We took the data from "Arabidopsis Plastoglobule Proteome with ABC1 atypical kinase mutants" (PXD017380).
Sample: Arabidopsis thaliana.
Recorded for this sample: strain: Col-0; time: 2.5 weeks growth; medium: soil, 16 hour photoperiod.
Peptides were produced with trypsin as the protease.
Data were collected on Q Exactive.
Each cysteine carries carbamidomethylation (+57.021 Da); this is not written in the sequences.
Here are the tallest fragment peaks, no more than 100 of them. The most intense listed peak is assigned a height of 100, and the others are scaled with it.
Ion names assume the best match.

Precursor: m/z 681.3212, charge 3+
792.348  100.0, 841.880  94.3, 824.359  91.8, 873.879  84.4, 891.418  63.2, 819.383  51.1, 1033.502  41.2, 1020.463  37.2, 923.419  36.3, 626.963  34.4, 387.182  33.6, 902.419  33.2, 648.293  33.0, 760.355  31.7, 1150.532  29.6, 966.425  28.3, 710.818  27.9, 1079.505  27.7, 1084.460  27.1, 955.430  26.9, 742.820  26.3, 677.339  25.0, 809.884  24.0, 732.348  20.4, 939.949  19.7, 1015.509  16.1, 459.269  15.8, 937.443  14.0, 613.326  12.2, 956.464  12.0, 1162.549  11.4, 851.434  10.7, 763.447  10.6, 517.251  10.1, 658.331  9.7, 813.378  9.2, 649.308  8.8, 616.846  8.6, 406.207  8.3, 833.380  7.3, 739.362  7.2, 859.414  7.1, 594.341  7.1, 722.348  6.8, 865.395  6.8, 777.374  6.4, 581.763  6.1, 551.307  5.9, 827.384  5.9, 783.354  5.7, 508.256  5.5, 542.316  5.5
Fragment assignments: 732.348 [y6] | 819.383 [y7 +S] | 966.425 [y8 +M[+15.9949]] | 1079.505 [y9 +I] | 742.820 [y12²⁺ +EEM[+15.9949]] | 824.359 [y13²⁺ +Y] | 873.879 [y14²⁺ +V] | 923.419 [y15²⁺ +V] | 902.419 [y8-CH4SO] | 1015.509 [y9-CH4SO] | 1162.549 [y10-CH4SO] | 710.818 [y12-CH4SO²⁺] | 792.348 [y13-CH4SO²⁺] | 841.880 [y14-CH4SO²⁺] | 891.418 [y15-CH4SO²⁺]
Rank 1: VPVVYEEM[+15.9949]IM[+15.9949]SGCKPDR [99%]
PTMs: oxidation on M8 and oxidation on M10; Calculated monoisotopic mass: 2040.9319 Da; Precursor error: +4.8 ppm; Matched intensity: 55%; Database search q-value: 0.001; Observed mass: 2040.942 Da; Residues the ladder does not order: V1-P2, E6-M8, G12-R17